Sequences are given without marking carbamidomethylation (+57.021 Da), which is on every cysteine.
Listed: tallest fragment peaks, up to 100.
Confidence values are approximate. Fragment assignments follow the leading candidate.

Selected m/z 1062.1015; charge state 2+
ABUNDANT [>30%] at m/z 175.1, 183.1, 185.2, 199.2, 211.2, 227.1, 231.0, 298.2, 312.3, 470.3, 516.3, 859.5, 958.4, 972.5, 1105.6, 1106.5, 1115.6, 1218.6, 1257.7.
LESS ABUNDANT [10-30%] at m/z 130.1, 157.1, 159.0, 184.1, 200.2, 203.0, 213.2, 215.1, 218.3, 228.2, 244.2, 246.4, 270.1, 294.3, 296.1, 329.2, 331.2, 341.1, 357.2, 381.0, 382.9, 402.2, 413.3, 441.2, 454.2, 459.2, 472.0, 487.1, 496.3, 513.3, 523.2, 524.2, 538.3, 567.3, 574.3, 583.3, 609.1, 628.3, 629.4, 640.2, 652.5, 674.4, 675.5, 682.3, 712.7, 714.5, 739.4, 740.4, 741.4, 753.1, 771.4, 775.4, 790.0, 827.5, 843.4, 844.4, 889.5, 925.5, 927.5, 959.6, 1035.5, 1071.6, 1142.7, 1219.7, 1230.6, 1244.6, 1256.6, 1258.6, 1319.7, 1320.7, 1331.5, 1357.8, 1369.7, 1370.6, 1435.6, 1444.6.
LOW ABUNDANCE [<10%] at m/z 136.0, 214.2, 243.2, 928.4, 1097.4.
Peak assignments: y_3 at 331.2, y_4 at 402.2, y_5 at 516.3, y_8 at 859.5, y_9 at 972.5, y_10 at 1071.6, y_11 at 1142.7, y_12 at 1257.7, y_16 2+ at 827.5, b_2 at 227.1, b_3 at 298.2, b_5 at 470.3, b_6 at 567.3, y_1-NH3 at 130.1, y_7-H2O at 740.4, a_2 at 199.2, a_3 at 270.1, a_8 at 739.4, y_6 or y_12 2+ at 629.4, y_12 isotope at 1258.6
Hits:
- LIAGDPLSVDAVITEINALAK (prob. 99%)
Modifications: none
Precursor mass error: -0.0 ppm
Share of listed intensity explained: 30%
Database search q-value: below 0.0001
Observed mass: 2122.188 Da

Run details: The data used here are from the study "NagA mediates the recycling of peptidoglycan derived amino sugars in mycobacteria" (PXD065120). Organism(s): Mycolicibacterium smegmatis. Experimental condition: material: whole cells; medium: Middlebrook 7H9; time: mid-exponential phase (OD600 0.8); genotype: nagA deletion mutant. The protease used was trypsin. Spectrometer: Orbitrap Fusion. MS2 resolution: low (0.5 m/z tolerance).